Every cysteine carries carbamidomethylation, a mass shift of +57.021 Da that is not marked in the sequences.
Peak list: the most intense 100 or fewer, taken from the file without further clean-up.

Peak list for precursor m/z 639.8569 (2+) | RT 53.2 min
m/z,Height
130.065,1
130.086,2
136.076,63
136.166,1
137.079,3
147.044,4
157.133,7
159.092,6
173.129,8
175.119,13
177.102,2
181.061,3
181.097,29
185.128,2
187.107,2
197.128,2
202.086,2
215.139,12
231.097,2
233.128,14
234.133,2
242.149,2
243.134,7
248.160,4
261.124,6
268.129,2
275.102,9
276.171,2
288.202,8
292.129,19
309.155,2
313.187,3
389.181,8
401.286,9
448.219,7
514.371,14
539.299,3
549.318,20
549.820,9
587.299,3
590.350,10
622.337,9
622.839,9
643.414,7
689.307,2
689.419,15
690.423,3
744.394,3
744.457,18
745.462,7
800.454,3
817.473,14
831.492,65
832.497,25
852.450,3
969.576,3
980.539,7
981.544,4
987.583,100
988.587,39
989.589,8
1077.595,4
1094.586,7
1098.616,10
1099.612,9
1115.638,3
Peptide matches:
1. YQK(+27.99)STELLIR	0.90
Error: +1.0 ppm
Matched intensity: 70%
Cleavages seen: 9 of 9
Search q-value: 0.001
Stretches of unproven order: none
Identified fragments:
- 175.12: y1
- 288.20: y2
- 401.29: y3
- 514.37: y4
- 643.41: y5
- 744.46: y6
- 831.49: y7
- 987.58: y8
- 1115.64: y9
- 292.13: b2
- 448.22: b3
- 969.58: y8-18
- 1098.62: y9-17
- 549.32: y9-18^2+
- 275.10: b2-17
- 215.14: internal-EL-28
- 231.10: internal-TE
- 243.13: internal-EL
- 136.08: immonium Y
- 137.08: immonium Y iso1
- 549.82: y9-18^2+ iso1
- 745.46: y6 iso1
- 832.50: y7 iso1
- 988.59: y8 iso1
- 989.59: y8 iso2
- 1099.61: y9-17 iso1

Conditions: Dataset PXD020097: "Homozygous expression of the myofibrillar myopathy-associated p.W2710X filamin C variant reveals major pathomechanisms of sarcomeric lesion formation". The sample was obtained from Mus musculus. Sample conditions: material: soleus muscle fiber sarcoplasm, laser-microdissected; extract: tryptic digest. The digest was prepared with trypsin. Acquisition instrument: Q Exactive.